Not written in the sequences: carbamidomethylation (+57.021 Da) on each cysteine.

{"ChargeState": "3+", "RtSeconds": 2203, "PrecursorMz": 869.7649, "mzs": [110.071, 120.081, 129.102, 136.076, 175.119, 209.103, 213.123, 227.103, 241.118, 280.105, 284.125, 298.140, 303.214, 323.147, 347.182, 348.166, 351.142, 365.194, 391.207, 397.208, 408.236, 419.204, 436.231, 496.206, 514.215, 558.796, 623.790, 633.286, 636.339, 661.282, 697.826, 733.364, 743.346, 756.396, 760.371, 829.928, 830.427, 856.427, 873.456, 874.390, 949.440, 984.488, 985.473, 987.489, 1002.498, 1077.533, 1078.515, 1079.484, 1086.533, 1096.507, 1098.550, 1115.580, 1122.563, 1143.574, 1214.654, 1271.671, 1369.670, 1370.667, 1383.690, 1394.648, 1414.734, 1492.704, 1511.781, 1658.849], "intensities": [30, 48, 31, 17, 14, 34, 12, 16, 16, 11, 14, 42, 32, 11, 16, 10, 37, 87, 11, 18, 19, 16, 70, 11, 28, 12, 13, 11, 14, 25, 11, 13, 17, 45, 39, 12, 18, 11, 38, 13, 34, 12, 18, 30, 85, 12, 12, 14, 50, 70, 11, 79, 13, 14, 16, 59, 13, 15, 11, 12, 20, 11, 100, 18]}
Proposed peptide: LNHAPEATDFPEGIIELNNNDRK
Assignment confidence: 99%
Also possible: n/a
Molecular formula: C112H175N33O39
Source protein: Peptidase (CTM50_06560, A0A2D3NEK4)
Position in protein: 650-672
Protein's organism: Prevotella intermedia
Observed mass: 2606.273 Da
What each peak is: imm(H) at 110.07, imm(F) at 120.08, y(1)-H2O at 129.10, internal-HA at 209.10, internal-PE at 227.10, internal-PEG at 284.13, internal-APE at 298.14, y(2) at 303.21, internal-NHA at 323.15, b(3)-H2O at 347.18, b(3)-NH3 at 348.17, b(3) at 365.19, internal-PEGI at 397.21, a(4) at 408.24, b(4)-NH3 at 419.20, b(4) at 436.23, internal-PEATD at 514.22, internal-PEATDF at 661.28, b(7) at 733.36, y(6)-NH3 at 743.35, y(13) 2+ at 756.40, y(6) at 760.37, y(14) 2+ at 829.93, y(14) 2+ iso1 at 830.43, y(7)-NH3 at 856.43, y(7) at 873.46, b(9) at 949.44, y(8)-H2O at 984.49, y(8)-NH3 at 985.47, y(8) at 1002.50, y(19)-H2O 2+ at 1077.53, b(10)-NH3 at 1079.48, y(19) 2+ at 1086.53, b(10) at 1096.51, y(9)-NH3 at 1098.55, y(9) at 1115.58, y(12) at 1414.73, b(14) at 1492.70, y(13) at 1511.78, y(14) at 1658.85

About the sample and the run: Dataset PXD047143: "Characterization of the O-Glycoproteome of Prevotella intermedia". Species sampled: Prevotella intermedia ATCC 25611 = DSM 20706. Experimental condition: strain: ATCC 25611. The sample was digested using trypsin. Acquired on Orbitrap Fusion Lumos.